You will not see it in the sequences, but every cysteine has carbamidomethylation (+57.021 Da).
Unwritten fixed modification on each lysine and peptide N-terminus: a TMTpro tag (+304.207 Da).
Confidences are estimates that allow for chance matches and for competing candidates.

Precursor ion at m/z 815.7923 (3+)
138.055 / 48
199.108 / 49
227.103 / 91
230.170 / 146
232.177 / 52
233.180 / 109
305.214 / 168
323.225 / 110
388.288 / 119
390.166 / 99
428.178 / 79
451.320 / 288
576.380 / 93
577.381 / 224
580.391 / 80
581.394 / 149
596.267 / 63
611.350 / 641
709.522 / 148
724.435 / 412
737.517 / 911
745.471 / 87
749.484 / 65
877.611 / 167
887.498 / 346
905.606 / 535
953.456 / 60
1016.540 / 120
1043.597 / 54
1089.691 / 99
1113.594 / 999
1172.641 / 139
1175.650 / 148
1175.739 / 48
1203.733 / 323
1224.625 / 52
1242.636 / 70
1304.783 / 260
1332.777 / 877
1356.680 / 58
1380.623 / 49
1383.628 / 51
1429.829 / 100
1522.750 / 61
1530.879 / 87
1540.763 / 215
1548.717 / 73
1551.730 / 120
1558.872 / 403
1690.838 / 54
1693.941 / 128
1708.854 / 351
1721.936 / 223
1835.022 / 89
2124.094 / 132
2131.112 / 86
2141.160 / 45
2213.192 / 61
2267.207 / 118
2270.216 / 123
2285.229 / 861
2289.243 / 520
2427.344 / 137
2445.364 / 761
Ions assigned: 451.320 = y1 | 611.350 = y2 | 724.435 = y3 | 887.498 = y4 | 1016.540 = y5 | 1113.594 = y6 | 1242.636 = y7 | 1356.680 = y8 | 1540.763 = y10 | 1708.854 = y12 | 737.517 = b1 | 905.606 = b3 | 1089.691 = b5 | 1203.733 = b6 | 1332.777 = b7 | 1429.829 = b8 | 1558.872 = b9 | 1721.936 = b10 | 1835.022 = b11 | 1224.625 = y7-H2O | 1522.750 = y10-H2O | 1690.838 = y12-H2O | 709.522 = a1 | 877.611 = a3 | 1175.739 = a6 | 1304.783 = a7 | 1530.879 = a9 | 1693.941 = a10 | 2445.364 = precursor | 199.108 = internal EP-CO | 227.103 = internal EP | 390.166 = internal PEY | 428.178 = internal PSNE | 596.267 = internal PAPSNE | 305.214 = intact tag
Top hit: KPAPSNEPEYLCK [almost certain]
Modified residues: only the fixed ones | Formula: C91[13C]21H180N20[15N]6O31S | Precursor mass error: -0.2 ppm | Share of listed intensity explained: 70% | Backbone bonds with an ion: 10 of 12 | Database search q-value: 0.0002 | Source protein: Chromodomain helicase DNA binding protein 2 (Chd2, A0A0G2KA92) | Organism: Rattus norvegicus | Order not fixed by the main ion series: P2-A3, P4-S5

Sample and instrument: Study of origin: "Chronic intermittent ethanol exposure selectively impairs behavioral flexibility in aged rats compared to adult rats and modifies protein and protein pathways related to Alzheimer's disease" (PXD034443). Sample origin: Rattus norvegicus. Recorded for this sample: material: hippocampus; time: aged (70 weeks old at start); tmt mix: ethanol gavage and water gavage rats; fraction: 7. Digestion was done with trypsin. Source instrument: Q Exactive HF.